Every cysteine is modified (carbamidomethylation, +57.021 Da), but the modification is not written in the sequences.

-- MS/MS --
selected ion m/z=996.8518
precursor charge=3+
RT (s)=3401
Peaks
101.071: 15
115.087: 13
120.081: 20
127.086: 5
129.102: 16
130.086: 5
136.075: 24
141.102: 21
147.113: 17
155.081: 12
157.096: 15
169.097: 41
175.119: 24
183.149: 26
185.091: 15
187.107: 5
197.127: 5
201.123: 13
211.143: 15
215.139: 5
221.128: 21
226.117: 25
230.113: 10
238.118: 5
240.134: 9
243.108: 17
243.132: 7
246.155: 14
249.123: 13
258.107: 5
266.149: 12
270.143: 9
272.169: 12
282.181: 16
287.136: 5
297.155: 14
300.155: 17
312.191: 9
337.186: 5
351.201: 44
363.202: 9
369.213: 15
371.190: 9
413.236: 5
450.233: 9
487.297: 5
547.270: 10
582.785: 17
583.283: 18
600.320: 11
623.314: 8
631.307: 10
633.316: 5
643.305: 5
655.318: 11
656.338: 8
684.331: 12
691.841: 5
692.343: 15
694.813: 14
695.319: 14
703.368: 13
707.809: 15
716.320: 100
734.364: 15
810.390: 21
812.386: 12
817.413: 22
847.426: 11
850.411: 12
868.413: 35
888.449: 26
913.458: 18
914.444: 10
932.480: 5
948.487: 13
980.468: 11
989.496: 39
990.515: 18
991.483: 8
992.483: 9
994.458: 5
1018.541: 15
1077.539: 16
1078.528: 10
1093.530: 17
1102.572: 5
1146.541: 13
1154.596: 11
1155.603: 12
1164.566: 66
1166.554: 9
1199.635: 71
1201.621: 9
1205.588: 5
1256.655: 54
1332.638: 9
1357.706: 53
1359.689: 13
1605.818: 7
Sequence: SPPPAPYSAPQAPALSVTGPITANSEQIAR (prob. 99%)
Elemental formula: C132H210N36O43
Error: -0.6 ppm
Share of listed intensity explained: 42%
Bonds covered: 16 of 29
Protein's organism: Homo sapiens
Precursor neutral mass: 2987.534 Da
Residues whose order the peaks leave open: S1-P2, P3-A5, P6-A9, P10-Q11, P13-V17, S25-E26, Q27-I28
Assignments: 175.119 is y(1), 246.155 is y(2), 487.297 is y(4), 703.368 is y(6), 817.413 is y(7), 888.449 is y(8), 989.496 is y(9), 1102.572 is y(10), 1199.635 is y(11), 600.320 is y(11)(2+), 1256.655 is y(12), 1357.706 is y(13), 185.091 is b(2), 450.233 is b(5), 868.413 is b(9), 1093.530 is b(11), 1164.566 is b(12), 692.343 is b(7)-H2O, 850.411 is b(9)-H2O, 157.096 is a(2), 240.134 is int APA, 266.149 is int PPA, 282.181 is int PAL, 287.136 is int TAN, 297.155 is int APQ, 312.191 is int PIT, 363.202 is int PPPA, 369.213 is int PALS, 371.190 is int EQI, 623.314 is int PPPAPY, 101.071 is imm. Q, 136.075 is imm. Y

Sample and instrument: Derived from Homo sapiens. Conditions of this sample: run type: fraction series; material: post-mortem brain tissue; clinical group: dementia; fraction: ERLIC fraction 07. Ion dissociation was performed by HCD.